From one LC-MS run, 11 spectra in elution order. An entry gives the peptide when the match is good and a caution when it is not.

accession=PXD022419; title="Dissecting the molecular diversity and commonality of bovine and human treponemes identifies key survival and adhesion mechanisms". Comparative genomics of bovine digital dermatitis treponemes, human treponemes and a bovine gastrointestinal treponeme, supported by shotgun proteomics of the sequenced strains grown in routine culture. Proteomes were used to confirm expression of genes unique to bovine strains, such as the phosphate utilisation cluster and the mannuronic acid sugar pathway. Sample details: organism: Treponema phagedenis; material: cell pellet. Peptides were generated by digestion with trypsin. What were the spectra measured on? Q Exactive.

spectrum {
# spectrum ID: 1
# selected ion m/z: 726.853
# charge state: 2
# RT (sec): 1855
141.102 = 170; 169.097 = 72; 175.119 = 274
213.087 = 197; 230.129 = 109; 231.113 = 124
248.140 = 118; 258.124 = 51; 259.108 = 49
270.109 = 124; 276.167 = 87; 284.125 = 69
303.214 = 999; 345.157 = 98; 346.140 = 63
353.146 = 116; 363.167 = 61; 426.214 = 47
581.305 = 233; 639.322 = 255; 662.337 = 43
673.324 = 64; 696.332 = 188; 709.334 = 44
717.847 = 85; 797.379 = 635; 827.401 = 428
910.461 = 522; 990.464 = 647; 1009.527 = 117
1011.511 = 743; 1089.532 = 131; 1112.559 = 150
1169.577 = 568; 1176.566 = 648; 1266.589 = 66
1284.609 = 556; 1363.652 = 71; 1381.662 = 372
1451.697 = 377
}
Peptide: QFSVYTSPHETR as its M+1 isotope
Est. probability: 0.99
Theoretical neutral mass: 1450.6841 Da; Bond coverage: 7 of 11
What each peak is: y1 175.119, y2 276.167, y5 639.322, y7 827.401, y8 990.464, y9 1089.532, y10 1176.566, b3 363.167, y6-NH3 709.334, b2-H2O 258.124, b2-NH3 259.108, b3-H2O 345.157, b3-NH3 346.140, a2 248.140, precursor 1451.697

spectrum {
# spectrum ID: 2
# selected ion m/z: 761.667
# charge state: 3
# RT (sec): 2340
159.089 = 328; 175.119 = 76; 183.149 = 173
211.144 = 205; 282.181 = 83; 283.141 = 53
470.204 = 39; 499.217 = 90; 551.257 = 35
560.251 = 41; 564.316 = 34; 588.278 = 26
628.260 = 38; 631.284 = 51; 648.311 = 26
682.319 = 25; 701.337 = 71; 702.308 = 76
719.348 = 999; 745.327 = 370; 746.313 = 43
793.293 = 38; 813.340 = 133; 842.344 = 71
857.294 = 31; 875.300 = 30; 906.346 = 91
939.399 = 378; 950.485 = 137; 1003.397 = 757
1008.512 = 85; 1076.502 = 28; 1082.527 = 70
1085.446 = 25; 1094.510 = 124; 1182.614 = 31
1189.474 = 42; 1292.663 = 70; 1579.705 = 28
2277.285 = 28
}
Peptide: PLAPGQTDEGQWPC(cam)ADM(ox)EHK
Est. probability: 0.90
Theoretical neutral mass: 2281.9732 Da; Bond coverage: 8 of 19
What each peak is: y4 560.251, y6 746.313, y7 906.346, y8 1003.397, y9 1189.474, b2 211.144, b3 282.181, b6 564.316, b11 1094.510, y6-CH4SO 682.319, y7-CH4SO 842.344, y8-CH4SO 939.399, b11-H2O 1076.502, a2 183.149, int PGQ 283.141, int PGQTD 499.217, int PGQTDE 628.260, imm. W 159.089

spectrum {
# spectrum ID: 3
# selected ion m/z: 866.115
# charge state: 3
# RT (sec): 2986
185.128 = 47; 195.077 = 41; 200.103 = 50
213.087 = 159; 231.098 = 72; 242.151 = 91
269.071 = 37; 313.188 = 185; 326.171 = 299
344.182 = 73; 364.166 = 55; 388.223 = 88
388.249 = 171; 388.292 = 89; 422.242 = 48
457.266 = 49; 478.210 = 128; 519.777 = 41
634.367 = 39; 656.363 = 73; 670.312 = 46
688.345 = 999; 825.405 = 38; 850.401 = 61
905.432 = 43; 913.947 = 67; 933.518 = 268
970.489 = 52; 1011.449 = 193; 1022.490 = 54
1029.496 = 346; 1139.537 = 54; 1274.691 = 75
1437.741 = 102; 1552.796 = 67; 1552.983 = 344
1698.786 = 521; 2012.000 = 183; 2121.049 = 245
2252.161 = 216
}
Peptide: ETIIQAIKPDKDVDGFHPLNC(cam)GK as its M+1 isotope
Est. probability: 0.99
Theoretical neutral mass: 2594.3163 Da; Bond coverage: 11 of 22
What each peak is: y3 364.166, y4 478.210, y6 688.345, y7 825.405, y9 1029.496, y15 1698.786, y16++ 913.947, y17++ 970.489, y20 2252.161, b2 231.098, b3 344.182, b4 457.266, b6 656.363, y16-NH3++ 905.432, y19-H2O 2121.049, b2-H2O 213.087, b3-H2O 326.171, int AI 185.128, int QA 200.103, int IQ 242.151, int IQA 313.188

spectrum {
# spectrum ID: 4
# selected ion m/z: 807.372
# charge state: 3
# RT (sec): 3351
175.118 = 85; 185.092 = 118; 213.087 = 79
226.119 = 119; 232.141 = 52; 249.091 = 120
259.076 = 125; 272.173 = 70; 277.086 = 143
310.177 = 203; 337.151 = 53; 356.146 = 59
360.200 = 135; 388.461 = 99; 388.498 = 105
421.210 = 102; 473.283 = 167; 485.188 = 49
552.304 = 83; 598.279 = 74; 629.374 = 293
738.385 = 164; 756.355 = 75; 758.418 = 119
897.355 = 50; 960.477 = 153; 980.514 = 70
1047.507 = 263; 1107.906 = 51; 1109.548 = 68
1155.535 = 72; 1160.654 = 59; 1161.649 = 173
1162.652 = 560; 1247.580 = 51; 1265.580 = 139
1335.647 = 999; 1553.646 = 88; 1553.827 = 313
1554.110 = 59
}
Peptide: M(ox)ETTSFENKPEEELWLEYK as its M+1 isotope
Est. probability: 0.85
Also possible: other (0.15)
Theoretical neutral mass: 2418.0937 Da; Bond coverage: 7 of 18
What each peak is: y2 310.177, y4 552.304, y5 738.385, y7 980.514, y8 1109.548, y10 1335.647, b2 277.086, y3-H2O 421.210, b2-CH4SO 213.087, b2-H2O 259.076, a2 249.091, int PEE 356.146, int PEEE 485.188

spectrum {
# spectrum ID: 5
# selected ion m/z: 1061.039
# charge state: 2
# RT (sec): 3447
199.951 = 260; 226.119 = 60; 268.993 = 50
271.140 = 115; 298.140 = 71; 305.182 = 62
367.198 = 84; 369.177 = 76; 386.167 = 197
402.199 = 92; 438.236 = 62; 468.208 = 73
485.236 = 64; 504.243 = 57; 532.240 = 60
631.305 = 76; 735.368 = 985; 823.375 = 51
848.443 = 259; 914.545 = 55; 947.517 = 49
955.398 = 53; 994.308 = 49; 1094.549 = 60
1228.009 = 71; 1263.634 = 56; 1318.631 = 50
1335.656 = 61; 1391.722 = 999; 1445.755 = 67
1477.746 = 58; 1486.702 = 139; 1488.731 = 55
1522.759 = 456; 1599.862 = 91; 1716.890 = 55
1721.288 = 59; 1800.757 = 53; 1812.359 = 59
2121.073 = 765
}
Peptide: ISSNIEAAQMEVIPAEAYGK
Est. probability: 0.90
Theoretical neutral mass: 2120.0460 Da; Bond coverage: 8 of 19
What each peak is: y3 367.198, y4 438.236, y7 735.368, y8 848.443, y9 947.517, y12 1335.656, y14 1477.746, b4 402.199, y12-NH3 1318.631, int AAQ 271.140, int PAE 298.140, int PAEA 369.177, int PAEAY 532.240

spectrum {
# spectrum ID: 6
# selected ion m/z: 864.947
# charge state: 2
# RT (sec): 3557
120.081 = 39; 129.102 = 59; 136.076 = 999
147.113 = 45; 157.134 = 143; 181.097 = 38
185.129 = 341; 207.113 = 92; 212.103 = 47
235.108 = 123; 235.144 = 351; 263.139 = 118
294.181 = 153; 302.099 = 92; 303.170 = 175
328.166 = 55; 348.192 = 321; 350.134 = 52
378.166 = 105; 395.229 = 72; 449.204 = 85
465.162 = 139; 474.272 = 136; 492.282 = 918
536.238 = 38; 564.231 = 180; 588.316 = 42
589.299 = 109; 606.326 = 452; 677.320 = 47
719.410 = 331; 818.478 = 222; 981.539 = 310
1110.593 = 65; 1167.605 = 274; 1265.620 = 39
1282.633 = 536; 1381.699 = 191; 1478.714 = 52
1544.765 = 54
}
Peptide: IAYVN(deam)GEYVINPTFK
Est. probability: 0.99
Theoretical neutral mass: 1727.8770 Da; Bond coverage: 13 of 14
What each peak is: y1 147.113, y2 294.181, y3 395.229, y4 492.282, y5 606.326, y6 719.410, y7 818.478, y8 981.539, y9 1110.593, y10 1167.605, y11 1282.633, y12 1381.699, y13 1544.765, b2 185.129, b3 348.192, y1-H2O 129.102, y4-H2O 474.272, y5-H2O 588.316, y5-NH3 589.299, a2 157.134, int AY-CO 207.113, int NP 212.103, int AY 235.108, int YV-CO 235.144, int YV 263.139, int N(deam)GE 302.099, int GEY 350.134, int YVN(deam) 378.166, int AYVN(deam) 449.204, int N(deam)GEY 465.162, imm. F 120.081, imm. Y 136.076

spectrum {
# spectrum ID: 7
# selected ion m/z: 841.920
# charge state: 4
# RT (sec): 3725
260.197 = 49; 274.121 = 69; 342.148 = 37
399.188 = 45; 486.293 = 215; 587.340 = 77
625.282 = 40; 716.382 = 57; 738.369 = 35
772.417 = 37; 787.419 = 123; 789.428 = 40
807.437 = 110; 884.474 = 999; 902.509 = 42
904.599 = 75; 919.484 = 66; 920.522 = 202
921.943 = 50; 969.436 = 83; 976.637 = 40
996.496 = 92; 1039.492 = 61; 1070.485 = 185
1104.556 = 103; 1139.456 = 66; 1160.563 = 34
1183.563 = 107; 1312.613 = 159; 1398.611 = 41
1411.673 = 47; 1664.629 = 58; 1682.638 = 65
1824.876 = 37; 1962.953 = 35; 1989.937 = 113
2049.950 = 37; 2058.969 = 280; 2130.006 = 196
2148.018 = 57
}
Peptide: EVLNTLHIPQN(deam)HEVC(cam)GFSALGYPAETPEIK
Est. probability: 0.75
Also possible: EVLNTLHIPQ(deam)NHEVC(cam)GFSALGYPAETPEIK (0.15)
What each peak is, taking the likeliest candidate: y2 260.197, y4 486.293, y5 587.340, y6 716.382, y7 787.419, y8 884.474, y10 1104.556, b7 807.437, b8 920.522, b16++ 921.943, b17 1989.937, b19 2148.018, b7-H2O 789.428, b8-H2O 902.509, b16-H2O 1824.876, b18-H2O 2058.969, b19-H2O 2130.006, int PAET 399.188, int PAETPE 625.282

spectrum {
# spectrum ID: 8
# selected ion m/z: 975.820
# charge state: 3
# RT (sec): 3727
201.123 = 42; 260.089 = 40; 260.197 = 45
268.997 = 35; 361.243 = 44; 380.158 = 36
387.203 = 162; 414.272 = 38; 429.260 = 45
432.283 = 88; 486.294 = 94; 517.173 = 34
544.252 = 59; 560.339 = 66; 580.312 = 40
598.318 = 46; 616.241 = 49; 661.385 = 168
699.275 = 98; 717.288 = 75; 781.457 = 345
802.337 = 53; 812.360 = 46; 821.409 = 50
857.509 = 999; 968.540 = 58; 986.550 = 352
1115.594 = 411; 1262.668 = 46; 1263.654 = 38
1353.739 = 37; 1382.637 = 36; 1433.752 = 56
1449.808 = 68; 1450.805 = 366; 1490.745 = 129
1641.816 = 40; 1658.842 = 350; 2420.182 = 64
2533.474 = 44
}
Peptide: DGSM(ox)GSVTIGGTVSPAGGNFEEPVTQATLK as its M+2 isotope
Est. probability: 0.75
Also possible: DGSMGSVTIGGTVSP(ox)AGGNFEEPVTQATLK as its M+2 isotope (0.15)
What each peak is, taking the likeliest candidate: y2 260.197, y3 361.243, y4 432.283, y5 560.339, y6 661.385, y8 857.509, y8++ 429.260, y9 986.550, y10 1115.594, y11 1262.668, y13 1433.752, y14 1490.745, y16 1658.842, b3 260.089, y4-H2O 414.272, y9-H2O 968.540, y16-NH3 1641.816, y16-NH3++ 821.409, int VT 201.123, int PAGGNF 544.252, int PVTQAT 598.318

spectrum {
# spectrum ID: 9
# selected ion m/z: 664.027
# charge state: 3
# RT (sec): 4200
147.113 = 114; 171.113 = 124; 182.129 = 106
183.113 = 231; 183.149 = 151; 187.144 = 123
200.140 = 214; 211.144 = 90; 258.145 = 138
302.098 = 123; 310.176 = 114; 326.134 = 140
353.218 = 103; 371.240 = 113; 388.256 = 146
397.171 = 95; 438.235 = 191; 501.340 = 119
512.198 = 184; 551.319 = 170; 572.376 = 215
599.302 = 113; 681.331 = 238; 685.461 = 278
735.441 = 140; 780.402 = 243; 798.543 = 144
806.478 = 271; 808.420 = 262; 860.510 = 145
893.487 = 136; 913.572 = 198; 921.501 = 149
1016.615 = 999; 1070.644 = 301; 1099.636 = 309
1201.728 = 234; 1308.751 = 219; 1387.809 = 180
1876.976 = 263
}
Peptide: LGSSEQ(deam)WGKPLAALLGAYK
Est. probability: 0.75
Also possible: LGSSEQWGKPLAALLGAYK as its M+1 isotope (0.20)
What each peak is, taking the likeliest candidate: y1 147.113, y2 310.176, y4 438.235, y5 551.319, y7 735.441, y8 806.478, y10 1016.615, y12 1201.728, y13 1387.809, y18 1876.976, b2 171.113, b3 258.145, int PLAA 353.218

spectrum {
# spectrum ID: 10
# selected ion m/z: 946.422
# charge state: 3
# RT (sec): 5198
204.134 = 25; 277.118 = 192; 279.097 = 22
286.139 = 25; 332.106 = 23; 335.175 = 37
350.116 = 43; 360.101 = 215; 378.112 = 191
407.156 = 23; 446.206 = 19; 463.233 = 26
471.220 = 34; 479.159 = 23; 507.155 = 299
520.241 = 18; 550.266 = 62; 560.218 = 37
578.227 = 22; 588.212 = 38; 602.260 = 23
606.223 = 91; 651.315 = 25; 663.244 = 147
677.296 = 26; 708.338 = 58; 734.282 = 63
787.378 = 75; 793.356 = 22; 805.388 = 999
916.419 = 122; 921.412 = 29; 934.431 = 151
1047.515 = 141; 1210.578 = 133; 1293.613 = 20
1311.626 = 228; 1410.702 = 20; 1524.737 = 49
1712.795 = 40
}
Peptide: C(pyrocam)SFEVGAYDLGMNVTYLEPGTSQMGK
Est. probability: 0.70
Also possible: other (0.30)
What each peak is: y2 204.134, y3 335.175, y4 463.233, y5 550.266, y6 651.315, y7 708.338, y8 805.388, y9 934.431, y10 1047.515, y11 1210.578, y12 1311.626, y13 1410.702, y14 1524.737, y16 1712.795, b3 378.112, b4 507.155, b5 606.223, b6 663.244, b7 734.282, y4-NH3 446.206, y8-H2O 787.378, y9-H2O 916.419, y12-H2O 1293.613, b3-H2O 360.101, b5-H2O 588.212, a3 350.116, a4 479.159, a5 578.227, int FE 277.118, int YD 279.097, int EVG 286.139, int GAYD 407.156, int PGTSQ 471.220, int PGTSQM 602.260

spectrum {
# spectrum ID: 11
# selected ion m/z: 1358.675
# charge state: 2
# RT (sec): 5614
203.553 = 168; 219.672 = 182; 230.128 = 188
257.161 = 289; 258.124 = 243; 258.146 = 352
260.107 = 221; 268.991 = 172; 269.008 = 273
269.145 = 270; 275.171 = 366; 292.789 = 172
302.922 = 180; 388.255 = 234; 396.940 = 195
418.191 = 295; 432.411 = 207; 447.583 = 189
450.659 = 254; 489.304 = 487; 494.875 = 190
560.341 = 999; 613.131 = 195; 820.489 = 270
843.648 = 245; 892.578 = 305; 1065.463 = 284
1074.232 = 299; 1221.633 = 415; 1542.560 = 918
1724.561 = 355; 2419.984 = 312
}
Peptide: GMAWLDTGTYDGLLEASNFIATIQK as its M+1 isotope
Est. probability: 0.90
Theoretical neutral mass: 2714.3262 Da; Bond coverage: 6 of 24
What each peak is: y2 275.171, y3 388.255, y4 489.304, y5 560.341, y7 820.489, b3 260.107, y2-H2O 257.161, y2-NH3 258.146